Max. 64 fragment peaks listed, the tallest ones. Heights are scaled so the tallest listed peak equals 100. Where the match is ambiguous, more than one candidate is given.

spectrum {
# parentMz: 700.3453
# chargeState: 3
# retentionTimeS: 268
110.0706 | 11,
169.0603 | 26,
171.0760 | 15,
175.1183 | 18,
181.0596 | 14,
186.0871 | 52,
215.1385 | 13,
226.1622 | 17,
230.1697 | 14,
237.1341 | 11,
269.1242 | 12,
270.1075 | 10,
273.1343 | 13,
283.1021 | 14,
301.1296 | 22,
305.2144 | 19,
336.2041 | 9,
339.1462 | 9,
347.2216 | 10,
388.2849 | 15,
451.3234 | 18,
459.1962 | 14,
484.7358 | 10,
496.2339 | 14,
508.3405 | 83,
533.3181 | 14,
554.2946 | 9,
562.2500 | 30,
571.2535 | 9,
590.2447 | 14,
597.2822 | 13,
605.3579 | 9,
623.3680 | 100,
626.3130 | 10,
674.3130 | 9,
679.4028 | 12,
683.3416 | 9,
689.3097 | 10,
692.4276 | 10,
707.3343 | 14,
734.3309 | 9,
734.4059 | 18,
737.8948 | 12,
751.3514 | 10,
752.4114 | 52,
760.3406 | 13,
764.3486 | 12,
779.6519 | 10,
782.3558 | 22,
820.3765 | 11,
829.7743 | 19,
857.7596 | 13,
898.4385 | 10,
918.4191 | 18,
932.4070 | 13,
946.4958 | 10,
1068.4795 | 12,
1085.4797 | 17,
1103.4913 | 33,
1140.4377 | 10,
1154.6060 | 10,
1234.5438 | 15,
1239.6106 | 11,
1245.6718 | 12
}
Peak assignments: immonium H = 110.07, b2-NH3+ = 169.06, b2+ = 186.09, y1++ = 226.16, VH internal = 237.13, b3-H2O+ = 269.12, b3-NH3+ = 270.11, HY-CO internal = 273.13, HY internal = 301.13, whole tag = 305.21, VVH internal = 336.20, y1+ = 451.32, HYTG internal = 459.20, C[+57.0215]VVH internal = 496.23, y2+ = 508.34, y3-H2O+ = 605.36, y3+ = 623.37, b12++ = 674.31, y4-H2O+ = 734.41, y4+ = 752.41, b7-H2O+ = 764.35, b7+ = 782.36, y13-NH3++ = 898.44, b10-H2O+ = 1085.48, b10+ = 1103.49, y8+ = 1154.61, b11+ = 1234.54
Likeliest peptide: GQTC[+57.0215]VVHYTGMLEDGK[+304.2071] 99%
Modified residues: carbamidomethylation on C4 and a TMTpro tag on K16 | Error: -0.3 ppm | Intensity explained: 58% | Species: Homo sapiens | Measured neutral mass: 2098.014 Da | Residues the ladder does not order: G1-Q2, T3-H7, T9-G10

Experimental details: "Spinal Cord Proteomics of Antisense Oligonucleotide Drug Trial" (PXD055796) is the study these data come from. The material is from Homo sapiens. Recorded for this sample: run type: fraction series; material: spinal cord tissue; extract: high-pH reversed-phase peptide fraction; fraction: 55. Digested with trypsin. Which instrument and fragmentation? Orbitrap Astral and HCD.